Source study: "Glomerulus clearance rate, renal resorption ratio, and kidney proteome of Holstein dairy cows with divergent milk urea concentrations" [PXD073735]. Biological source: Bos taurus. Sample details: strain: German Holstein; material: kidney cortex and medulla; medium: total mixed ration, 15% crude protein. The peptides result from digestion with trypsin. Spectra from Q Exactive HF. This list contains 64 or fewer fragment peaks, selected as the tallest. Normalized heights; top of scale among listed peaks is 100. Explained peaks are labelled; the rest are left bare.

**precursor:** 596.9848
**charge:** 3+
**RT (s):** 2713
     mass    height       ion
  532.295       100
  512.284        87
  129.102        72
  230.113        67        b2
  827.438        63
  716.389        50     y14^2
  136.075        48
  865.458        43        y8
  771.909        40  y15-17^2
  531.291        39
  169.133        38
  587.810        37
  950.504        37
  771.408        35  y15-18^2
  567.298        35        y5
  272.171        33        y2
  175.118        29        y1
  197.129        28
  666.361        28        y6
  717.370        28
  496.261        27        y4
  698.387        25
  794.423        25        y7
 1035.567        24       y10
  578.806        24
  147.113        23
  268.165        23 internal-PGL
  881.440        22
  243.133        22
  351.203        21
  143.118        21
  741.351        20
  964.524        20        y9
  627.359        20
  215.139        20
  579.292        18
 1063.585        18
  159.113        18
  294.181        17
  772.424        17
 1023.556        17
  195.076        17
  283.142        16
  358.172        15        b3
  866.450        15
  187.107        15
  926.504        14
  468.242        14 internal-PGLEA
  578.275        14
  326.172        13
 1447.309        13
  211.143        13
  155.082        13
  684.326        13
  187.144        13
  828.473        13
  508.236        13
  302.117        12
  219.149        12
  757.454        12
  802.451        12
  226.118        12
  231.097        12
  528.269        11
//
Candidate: TQQPGLEAVAQVASHPR (near certain)
Elemental formula: C76H125N25O25 | Monoisotopic mass: 1787.9278 Da | Intensity explained: 30% | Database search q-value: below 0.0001 | Protein match: alpha-1,2-Mannosidase (MAN1C1, E1B7B0) | Position in protein: 58-74 | Residues the ladder does not order: T1-Q2, P4-E7, S14-H15